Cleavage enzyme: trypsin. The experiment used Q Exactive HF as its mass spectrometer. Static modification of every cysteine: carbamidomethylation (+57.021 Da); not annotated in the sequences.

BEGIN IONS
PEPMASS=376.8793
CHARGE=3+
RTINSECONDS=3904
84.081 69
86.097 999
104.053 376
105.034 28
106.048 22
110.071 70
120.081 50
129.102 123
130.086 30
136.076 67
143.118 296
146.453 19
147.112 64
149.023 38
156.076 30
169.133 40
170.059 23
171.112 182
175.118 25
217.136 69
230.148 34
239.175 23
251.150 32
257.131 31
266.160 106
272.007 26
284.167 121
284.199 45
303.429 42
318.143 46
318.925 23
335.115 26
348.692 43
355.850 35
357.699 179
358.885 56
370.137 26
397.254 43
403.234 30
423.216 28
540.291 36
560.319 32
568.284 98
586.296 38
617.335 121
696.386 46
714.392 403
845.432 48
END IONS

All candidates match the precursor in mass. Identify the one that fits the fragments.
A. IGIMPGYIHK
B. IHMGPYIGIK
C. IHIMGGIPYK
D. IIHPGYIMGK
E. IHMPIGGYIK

IGIMPGYIHK (A).

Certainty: 0.99
Identified fragments:
ion	m/z
immonium K-NH3	84.081
immonium L/I	86.097
immonium M	104.053
immonium H	110.071
y1-H2O	129.102
y1-NH3	130.086
immonium Y	136.076
a2	143.118
y1	147.112
b2	171.112
internal-IH	251.150
y2-H2O	266.160
y2	284.167
b3	284.199
internal-PGY	318.143
y6++	357.699
y3	397.254
y7++	423.216
y4	560.319
internal-PGYIH	568.284
y5	617.335
y6	714.392
y7	845.432